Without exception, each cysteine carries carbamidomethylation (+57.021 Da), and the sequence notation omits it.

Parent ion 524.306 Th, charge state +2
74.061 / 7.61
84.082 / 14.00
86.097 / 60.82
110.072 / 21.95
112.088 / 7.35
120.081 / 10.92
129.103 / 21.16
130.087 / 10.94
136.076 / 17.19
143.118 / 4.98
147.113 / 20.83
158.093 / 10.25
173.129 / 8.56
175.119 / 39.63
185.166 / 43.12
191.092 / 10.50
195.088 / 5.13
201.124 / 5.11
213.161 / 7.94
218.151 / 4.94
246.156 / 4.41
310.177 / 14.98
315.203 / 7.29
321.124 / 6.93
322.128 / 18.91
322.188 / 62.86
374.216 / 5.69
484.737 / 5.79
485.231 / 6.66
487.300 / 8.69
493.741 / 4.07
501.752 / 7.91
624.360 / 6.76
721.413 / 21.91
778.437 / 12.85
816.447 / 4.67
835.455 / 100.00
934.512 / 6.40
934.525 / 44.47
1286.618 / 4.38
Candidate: IVGGPHIQAR
Estimated probability: 99%
Also possible: -
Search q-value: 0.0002; Neutral mass: 1046.597 Da
Identified fragments: 835.455 [y8], 86.097 [imm. L/I], 934.525 [y9], 185.166 [a2], 175.119 [y1], 110.072 [imm. H], 721.413 [y6], 778.437 [y7], 158.093 [y1-NH3], 487.300 [y4], 213.161 [b2], 112.088 [imm. R-NH3], 624.360 [y5], 374.216 [y3], 246.156 [y2]

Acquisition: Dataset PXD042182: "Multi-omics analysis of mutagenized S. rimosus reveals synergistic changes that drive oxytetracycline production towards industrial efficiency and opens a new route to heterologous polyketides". Sample from Streptomyces rimosus subsp. rimosus. Conditions of this sample: material: cells. The digesting enzyme was trypsin. Instrument | Q Exactive HF. Charge deconvolution was applied to those fragments whose charge was readable.